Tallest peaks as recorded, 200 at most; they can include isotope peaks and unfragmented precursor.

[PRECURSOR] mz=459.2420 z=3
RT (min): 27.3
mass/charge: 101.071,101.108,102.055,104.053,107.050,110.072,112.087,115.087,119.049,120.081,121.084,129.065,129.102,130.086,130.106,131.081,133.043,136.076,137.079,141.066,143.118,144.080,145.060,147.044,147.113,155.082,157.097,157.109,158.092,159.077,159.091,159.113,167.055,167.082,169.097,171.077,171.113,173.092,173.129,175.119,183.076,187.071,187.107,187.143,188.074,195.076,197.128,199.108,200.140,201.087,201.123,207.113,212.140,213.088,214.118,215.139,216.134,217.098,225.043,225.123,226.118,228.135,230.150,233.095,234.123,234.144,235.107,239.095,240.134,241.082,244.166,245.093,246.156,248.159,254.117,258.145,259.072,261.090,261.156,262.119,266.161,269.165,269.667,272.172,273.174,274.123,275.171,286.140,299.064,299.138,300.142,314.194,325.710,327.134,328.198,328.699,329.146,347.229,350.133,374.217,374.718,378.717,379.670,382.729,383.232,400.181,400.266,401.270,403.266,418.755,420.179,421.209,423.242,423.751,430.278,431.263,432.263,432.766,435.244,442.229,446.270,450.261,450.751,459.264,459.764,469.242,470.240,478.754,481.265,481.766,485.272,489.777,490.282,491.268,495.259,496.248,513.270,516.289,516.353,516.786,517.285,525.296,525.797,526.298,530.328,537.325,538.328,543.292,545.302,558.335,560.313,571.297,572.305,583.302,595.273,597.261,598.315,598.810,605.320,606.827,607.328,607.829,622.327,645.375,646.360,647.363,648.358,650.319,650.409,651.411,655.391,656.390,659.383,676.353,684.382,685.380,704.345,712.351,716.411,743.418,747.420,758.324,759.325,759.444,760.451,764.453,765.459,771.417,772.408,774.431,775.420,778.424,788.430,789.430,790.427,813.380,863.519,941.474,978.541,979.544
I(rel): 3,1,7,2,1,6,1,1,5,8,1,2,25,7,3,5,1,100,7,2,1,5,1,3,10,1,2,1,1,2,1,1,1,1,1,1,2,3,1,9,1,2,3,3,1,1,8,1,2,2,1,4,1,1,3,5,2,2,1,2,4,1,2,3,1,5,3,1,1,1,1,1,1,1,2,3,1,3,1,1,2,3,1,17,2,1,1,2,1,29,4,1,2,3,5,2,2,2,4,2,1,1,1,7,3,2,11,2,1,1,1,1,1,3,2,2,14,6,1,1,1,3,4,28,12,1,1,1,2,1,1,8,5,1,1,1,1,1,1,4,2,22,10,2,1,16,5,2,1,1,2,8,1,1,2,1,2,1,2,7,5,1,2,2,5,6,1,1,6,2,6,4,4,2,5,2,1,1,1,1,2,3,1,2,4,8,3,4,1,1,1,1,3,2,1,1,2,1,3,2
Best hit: YYADVNLHKPR
Posterior probability: 0.99
Modifications: none | Formula: C63H94N18O17 | Calculated mass: 1374.7044 Da | Share of listed intensity explained: 54% | Source protein: non-specific serine/threonine protein kinase (TGGT1_263070, S7WDT1) | Protein positions: 137-147 | Species: Toxoplasma gondii | Order not shown by the fragments: none
Peaks accounted for:
175.119: y1
272.172: y2
400.266: y3
537.325: y4
269.165: y4^2+
650.409: y5
325.710: y5^2+
764.453: y6
382.729: y6^2+
863.519: y7
432.263: y7^2+
978.541: y8
489.777: y8^2+
525.296: y9^2+
606.827: y10^2+
327.134: b2
157.109: y1-H2O
158.092: y1-NH3
747.420: y6-NH3
374.217: y6-NH3^2+
423.751: y7-NH3^2+
481.265: y8-NH3^2+
516.289: y9-H2O^2+
516.786: y9-NH3^2+
598.315: y10-NH3^2+
299.138: a2
159.077: int. AD-CO
187.071: int. AD
200.140: int. NL-CO
207.113: int. YA-CO
214.118: int. VN
228.135: int. NL
235.107: int. YA
266.161: int. HK
286.140: int. ADV
329.146: int. DVN
350.133: int. YAD
400.181: int. ADVN
442.229: int. DVNL
101.108: immonium K
110.072: immonium H
112.087: immonium R-NH3
136.076: immonium Y
137.079: immonium Y M+1
269.667: y4^2+ M+1
273.174: y2 M+1
300.142: a2 M+1
374.718: y6-NH3^2+ M+1
383.232: y6^2+ M+1
401.270: y3 M+1
432.766: y7^2+ M+1
481.766: y8-NH3^2+ M+1
490.282: y8^2+ M+1
517.285: y9-NH3^2+ M+1
525.797: y9^2+ M+1
526.298: y9^2+ M+2
538.328: y4 M+1
607.328: y10^2+ M+1
607.829: y10^2+ M+2
651.411: y5 M+1
765.459: y6 M+1
979.544: y8 M+1

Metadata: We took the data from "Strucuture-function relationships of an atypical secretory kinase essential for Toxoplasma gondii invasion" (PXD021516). Organism(s): Toxoplasma gondii GT1. Proteolytic enzyme: trypsin. Spectrometer: Q Exactive Plus.